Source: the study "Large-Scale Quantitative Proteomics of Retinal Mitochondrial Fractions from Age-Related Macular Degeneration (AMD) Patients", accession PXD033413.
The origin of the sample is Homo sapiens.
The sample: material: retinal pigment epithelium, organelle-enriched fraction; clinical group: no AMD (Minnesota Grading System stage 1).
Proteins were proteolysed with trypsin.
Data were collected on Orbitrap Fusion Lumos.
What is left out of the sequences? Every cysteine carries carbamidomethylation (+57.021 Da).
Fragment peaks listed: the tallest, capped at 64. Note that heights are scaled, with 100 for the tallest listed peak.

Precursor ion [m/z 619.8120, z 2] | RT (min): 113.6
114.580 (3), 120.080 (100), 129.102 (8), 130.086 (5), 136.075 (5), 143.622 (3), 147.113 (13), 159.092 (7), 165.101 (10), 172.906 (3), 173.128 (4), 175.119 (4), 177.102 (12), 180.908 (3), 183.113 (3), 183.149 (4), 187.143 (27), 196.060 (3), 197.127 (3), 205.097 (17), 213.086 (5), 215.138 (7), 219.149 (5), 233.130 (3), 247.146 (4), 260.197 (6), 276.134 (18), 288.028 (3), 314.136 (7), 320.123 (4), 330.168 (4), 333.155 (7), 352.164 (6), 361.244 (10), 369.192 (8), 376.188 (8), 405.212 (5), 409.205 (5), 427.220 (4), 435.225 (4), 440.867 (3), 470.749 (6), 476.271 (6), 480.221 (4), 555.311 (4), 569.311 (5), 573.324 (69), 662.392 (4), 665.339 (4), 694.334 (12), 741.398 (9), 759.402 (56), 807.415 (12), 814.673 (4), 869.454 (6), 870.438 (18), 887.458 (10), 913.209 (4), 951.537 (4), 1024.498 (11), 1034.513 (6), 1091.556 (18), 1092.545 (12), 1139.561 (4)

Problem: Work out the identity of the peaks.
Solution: y1 (147.11) | y2 (260.20) | y3 (361.24) | y4 (476.27) | y5 (573.32) | y6 (759.40) | y7 (887.46) | y9 (1091.56) | b2 (205.10) | b3 (352.16) | b4 (480.22) | y1-H2O (129.10) | y1-NH3 (130.09) | y5-H2O (555.31) | y6-H2O (741.40) | y7-H2O (869.45) | y7-NH3 (870.44) | y7-H2O^2 (435.23) | a2 (177.10) | int(TL-CO) (187.14) | int(TL-H2O) (197.13) | int(PD) (213.09) | int(TL) (215.14) | int(FQ) (276.13) | int(PDT) (314.14) | int(DTL) (330.17) | int(GFQ) (333.16) | int(PDTL) (427.22) | imm F (120.08) | imm W (159.09)

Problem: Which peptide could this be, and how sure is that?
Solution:
  FGFQWPDTLK (99%)

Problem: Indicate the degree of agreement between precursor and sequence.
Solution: By calculation the m/z is 619.8139, which means an error of -3.0 ppm.

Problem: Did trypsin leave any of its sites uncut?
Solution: None.

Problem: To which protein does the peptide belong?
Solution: Frizzled-1 (FZD1, Q9UP38), residues 205 to 214.

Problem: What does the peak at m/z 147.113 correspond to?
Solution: m/z 147.113 is labelled y1, which refers to the last residue (K), charge 1+.